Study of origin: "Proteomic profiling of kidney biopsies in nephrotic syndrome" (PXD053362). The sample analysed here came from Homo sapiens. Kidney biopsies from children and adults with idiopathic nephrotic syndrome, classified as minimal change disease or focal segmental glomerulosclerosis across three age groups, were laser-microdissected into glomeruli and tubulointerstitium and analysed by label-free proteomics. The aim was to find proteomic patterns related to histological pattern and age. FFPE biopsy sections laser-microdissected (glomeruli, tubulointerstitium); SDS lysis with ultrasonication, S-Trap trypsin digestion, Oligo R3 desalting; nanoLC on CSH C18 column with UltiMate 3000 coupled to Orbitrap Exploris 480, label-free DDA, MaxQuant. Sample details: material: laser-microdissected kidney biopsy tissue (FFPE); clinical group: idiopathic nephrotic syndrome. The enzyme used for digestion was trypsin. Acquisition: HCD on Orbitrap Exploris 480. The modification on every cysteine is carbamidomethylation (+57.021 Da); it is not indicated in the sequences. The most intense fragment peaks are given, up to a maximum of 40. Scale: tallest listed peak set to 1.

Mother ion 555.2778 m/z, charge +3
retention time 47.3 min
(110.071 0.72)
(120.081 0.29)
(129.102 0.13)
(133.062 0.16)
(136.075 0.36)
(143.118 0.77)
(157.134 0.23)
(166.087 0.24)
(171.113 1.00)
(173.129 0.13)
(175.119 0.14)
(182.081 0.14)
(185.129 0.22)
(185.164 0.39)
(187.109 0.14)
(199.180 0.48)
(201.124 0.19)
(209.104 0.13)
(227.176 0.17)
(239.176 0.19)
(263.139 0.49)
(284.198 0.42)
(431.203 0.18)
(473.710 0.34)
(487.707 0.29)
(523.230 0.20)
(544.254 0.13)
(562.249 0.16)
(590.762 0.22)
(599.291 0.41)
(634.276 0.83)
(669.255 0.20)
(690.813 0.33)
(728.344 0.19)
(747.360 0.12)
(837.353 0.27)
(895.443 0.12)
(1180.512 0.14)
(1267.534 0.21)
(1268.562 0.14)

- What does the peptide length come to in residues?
  18 residues in total.

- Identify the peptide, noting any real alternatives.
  {"VALLSGGGSGHEPAHAGF": "confident, 99%"}

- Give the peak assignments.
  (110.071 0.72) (imm(H))
(120.081 0.29) (imm(F))
(129.102 0.13) (?)
(133.062 0.16) (?)
(136.075 0.36) (?)
(143.118 0.77) (a2)
(157.134 0.23) (int. AL-CO)
(166.087 0.24) (y1)
(171.113 1.00) (b2)
(173.129 0.13) (int. LS-CO)
(175.119 0.14) (?)
(182.081 0.14) (?)
(185.129 0.22) (int. AL)
(185.164 0.39) (?)
(187.109 0.14) (?)
(199.180 0.48) (int. LL-CO)
(201.124 0.19) (int. LS)
(209.104 0.13) (int. AH)
(227.176 0.17) (int. LL)
(239.176 0.19) (?)
(263.139 0.49) (?)
(284.198 0.42) (b3)
(431.203 0.18) (y4)
(473.710 0.34) (?)
(487.707 0.29) (?)
(523.230 0.20) (?)
(544.254 0.13) (?)
(562.249 0.16) (y12 2+)
(590.762 0.22) (y13 2+)
(599.291 0.41) (y6)
(634.276 0.83) (y14 2+)
(669.255 0.20) (?)
(690.813 0.33) (y15 2+)
(728.344 0.19) (y7)
(747.360 0.12) (y16 2+)
(837.353 0.27) (?)
(895.443 0.12) (?)
(1180.512 0.14) (y13)
(1267.534 0.21) (y14)
(1268.562 0.14) (?)

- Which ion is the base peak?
  m/z 171.113: b2, the first 2 residues (VA), charge 1+.

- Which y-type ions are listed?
  y1, y4, y6, y7, y12, y13, y14, y15 and y16.

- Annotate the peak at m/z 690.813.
  The ion observed at m/z 690.813 is y15 2+. It represents the last 15 residues (LSGGGSGHEPAHAGF), charge 2+.

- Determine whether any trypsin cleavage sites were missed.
  No missed sites.